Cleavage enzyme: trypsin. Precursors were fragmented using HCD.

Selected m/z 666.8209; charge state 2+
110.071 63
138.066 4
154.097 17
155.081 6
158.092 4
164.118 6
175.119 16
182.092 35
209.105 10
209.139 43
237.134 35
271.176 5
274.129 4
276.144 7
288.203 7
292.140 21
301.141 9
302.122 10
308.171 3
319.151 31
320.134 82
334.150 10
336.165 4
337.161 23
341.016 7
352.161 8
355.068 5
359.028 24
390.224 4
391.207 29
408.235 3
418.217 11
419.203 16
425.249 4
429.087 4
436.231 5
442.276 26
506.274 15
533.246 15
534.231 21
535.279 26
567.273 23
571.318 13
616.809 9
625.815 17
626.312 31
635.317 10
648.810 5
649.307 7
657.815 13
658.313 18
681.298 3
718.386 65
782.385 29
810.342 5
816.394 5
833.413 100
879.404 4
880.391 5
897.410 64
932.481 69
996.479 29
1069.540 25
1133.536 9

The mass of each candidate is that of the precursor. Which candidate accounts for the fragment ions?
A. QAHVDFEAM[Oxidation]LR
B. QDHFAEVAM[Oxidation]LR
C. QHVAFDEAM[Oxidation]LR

The peptide is QAHVDFEAM[Oxidation]LR (A).

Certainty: very high, 99%
Annotated peaks:
* 110.071 = immonium H
* 158.092 = y1-NH3
* 175.119 = y1
* 182.092 = b2-H2O
* 209.105 = int(AH)
* 209.139 = int(HV-CO)
* 237.134 = int(HV)
* 271.176 = y2-NH3
* 288.203 = y2
* 308.171 = int(AHV)
* 319.151 = b3-H2O
* 320.134 = b3-NH3
* 337.161 = b3
* 352.161 = int(HVD)
* 408.235 = a4
* 418.217 = b4-H2O
* 419.203 = b4-NH3
* 436.231 = b4
* 442.276 = y4-CH4SO
* 506.274 = y4
* 533.246 = b5-H2O
* 534.231 = b5-NH3
* 567.273 = y9^2
* 571.318 = y5-CH4SO
* 635.317 = y5
* 657.815 = parent-H2O^2
* 658.313 = parent-NH3^2
* 681.298 = b6-NH3
* 718.386 = y6-CH4SO
* 782.385 = y6
* 810.342 = b7-NH3
* 833.413 = y7-CH4SO
* 879.404 = y7-H2O
* 880.391 = b8-H2O
* 897.410 = y7
* 932.481 = y8-CH4SO
* 996.479 = y8
* 1069.540 = y9-CH4SO
* 1133.536 = y9